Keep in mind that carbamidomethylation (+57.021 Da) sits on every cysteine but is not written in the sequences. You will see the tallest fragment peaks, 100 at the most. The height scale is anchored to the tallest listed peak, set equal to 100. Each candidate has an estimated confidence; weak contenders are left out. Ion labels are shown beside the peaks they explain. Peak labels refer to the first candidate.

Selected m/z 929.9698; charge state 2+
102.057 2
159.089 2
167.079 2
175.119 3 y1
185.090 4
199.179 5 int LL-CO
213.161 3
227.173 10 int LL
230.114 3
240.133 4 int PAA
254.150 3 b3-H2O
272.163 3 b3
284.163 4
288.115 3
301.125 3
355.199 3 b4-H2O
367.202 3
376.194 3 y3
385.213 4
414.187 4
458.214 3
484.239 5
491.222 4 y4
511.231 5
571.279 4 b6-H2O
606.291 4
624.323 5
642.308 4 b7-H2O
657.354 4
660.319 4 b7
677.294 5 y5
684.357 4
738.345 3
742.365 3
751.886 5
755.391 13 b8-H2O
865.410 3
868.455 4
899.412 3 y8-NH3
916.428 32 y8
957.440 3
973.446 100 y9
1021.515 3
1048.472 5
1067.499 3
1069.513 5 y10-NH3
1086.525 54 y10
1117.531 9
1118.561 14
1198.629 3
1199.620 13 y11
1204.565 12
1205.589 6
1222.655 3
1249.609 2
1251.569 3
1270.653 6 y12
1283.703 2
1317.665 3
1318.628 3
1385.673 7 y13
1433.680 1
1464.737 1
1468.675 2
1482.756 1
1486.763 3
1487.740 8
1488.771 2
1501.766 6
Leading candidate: ASLTTDALLGPAAWDNSR
Assignment confidence: 99%
Lower-ranked matches: n/a
PTMs: none; Elemental formula: C80H127N23O28; Precursor error: +1.6 ppm; Explained intensity: 61%; Bonds covered: 11 of 17; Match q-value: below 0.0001

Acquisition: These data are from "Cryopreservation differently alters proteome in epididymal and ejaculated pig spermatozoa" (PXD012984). The sample comes from Sus scrofa domesticus. Sample details: material: spermatozoa. The enzyme used for digestion was trypsin. Acquired on TripleTOF 5600.